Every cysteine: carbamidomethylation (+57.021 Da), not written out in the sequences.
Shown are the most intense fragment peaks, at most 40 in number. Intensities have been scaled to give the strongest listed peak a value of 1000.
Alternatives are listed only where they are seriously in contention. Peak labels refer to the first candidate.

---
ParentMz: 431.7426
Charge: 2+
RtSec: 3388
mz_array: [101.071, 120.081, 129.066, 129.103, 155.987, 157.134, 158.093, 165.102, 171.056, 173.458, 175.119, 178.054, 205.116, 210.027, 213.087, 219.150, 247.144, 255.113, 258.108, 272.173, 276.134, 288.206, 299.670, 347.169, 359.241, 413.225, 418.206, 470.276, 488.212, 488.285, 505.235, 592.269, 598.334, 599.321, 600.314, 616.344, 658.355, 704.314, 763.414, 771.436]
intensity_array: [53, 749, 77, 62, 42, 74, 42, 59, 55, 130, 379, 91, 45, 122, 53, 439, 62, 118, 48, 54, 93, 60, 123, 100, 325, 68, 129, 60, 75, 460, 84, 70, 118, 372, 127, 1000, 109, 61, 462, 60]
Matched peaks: y1 at 175.119; y2 at 288.206; y3 at 359.241; y4 at 488.285; y5 at 616.344; y6 at 763.414; b2 at 247.144; y1-NH3 at 158.093; y4-H2O at 470.276; y5-H2O at 598.334; y5-NH3 at 599.321; y5-H2O 2+ at 299.670; a2 at 219.150; QE internal at 258.108; FQ internal at 276.134; immonium Q at 101.071; immonium F at 120.081
Peptide call: VFQEALR
Reliability: 99%
Not ruled out: n/a
Mods: none; Precursor mass error: -0.2 ppm; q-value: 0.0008; Protein: Protein unc-45 homolog A (UNC45A, Q9H3U1); Residues: 127-133

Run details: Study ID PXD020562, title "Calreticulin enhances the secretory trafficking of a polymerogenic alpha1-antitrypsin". Organism of origin: Homo sapiens. For digestion, trypsin was used. Fragmentation by HCD.